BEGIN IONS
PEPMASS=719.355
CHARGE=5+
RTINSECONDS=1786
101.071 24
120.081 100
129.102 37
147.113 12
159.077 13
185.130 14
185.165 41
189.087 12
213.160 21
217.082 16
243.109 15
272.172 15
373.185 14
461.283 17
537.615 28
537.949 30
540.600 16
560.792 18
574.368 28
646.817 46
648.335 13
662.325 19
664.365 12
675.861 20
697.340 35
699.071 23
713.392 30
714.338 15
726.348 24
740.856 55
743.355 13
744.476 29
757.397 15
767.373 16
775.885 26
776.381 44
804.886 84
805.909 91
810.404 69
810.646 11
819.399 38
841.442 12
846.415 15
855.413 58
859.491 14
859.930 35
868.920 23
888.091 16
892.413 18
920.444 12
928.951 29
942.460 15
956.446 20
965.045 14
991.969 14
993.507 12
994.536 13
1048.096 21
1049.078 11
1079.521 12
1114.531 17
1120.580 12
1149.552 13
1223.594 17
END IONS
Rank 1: GANLAMEKVEASMHGWAQAPYGTKAQVDANYKR
Reliability: 60%
Observed mass: 3591.739 Da
Annotation:
y8	993.507
y12^2	675.861
y13^2	757.397
y14^2	805.909
y14^3	537.615
y15^2	841.442
b3	243.109
b17^2	892.413
b18^2	956.446
b19^2	991.969
b14-H2O^2	726.348
a2	101.071
y14^3 iso1	537.949

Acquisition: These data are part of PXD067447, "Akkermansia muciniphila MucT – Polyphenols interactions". In terms of species, the sample is from Akkermansia muciniphila ATCC BAA-835. Sample conditions: strain: MucT (ATCC BAA-835); material: cells; medium: basal medium; treatment: vehicle control; time: 21 h. Proteolytic enzyme: trypsin. Spectra were recorded on Orbitrap Exploris 480 using HCD fragmentation.